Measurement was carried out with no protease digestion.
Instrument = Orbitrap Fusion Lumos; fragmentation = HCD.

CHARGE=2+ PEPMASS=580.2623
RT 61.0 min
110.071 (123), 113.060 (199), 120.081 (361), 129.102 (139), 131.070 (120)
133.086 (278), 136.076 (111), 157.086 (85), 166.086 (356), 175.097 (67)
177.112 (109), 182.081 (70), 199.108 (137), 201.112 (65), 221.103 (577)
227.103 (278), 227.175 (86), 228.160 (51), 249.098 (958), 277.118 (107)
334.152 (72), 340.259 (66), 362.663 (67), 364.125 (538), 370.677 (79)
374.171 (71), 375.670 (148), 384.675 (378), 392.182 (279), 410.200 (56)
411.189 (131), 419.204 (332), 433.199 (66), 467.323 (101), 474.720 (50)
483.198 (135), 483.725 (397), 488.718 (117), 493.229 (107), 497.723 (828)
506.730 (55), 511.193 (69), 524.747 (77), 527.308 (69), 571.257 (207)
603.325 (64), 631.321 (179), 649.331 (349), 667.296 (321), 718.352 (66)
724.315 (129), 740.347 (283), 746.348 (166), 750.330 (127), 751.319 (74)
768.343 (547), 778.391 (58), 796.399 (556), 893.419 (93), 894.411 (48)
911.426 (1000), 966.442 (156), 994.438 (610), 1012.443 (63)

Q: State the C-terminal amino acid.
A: It is phenylalanine (F).

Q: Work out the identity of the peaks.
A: 911.426 -> y7; 249.098 -> b2; 497.723 -> b8^2; 994.438 -> b8; 221.103 -> a2; 796.399 -> y6; 768.343 -> b6; 364.125 -> b3; 384.675 -> b6^2; 120.081 -> immonium F; 166.086 -> y1; 649.331 -> y5; 419.204 -> int DFR; 667.296 -> b5; 740.347 -> a6; 392.182 -> y3; 227.103 -> int PE; 571.257 -> precursor-H2O^2; 631.321 -> y5-H2O; 966.442 -> a8; 375.670 -> b6-H2O^2; 199.108 -> int TP; 483.198 -> a4; 750.330 -> b6-H2O; 110.071 -> immonium H; 488.718 -> b8-H2O^2; 493.229 -> y4; 277.118 -> y2-H2O; 893.419 -> y7-H2O; 524.747 -> y8^2; 751.319 -> b6-NH3; 334.152 -> b5^2; 374.171 -> y3-H2O; 511.193 -> b4; 433.199 -> b7^2; 778.391 -> y6-H2O

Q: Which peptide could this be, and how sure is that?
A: (-17.03)-QHDFRTPEF (0.99)

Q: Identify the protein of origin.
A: Anoctamin-6 (ANO6, Q4KMQ2), residues 42 to 50.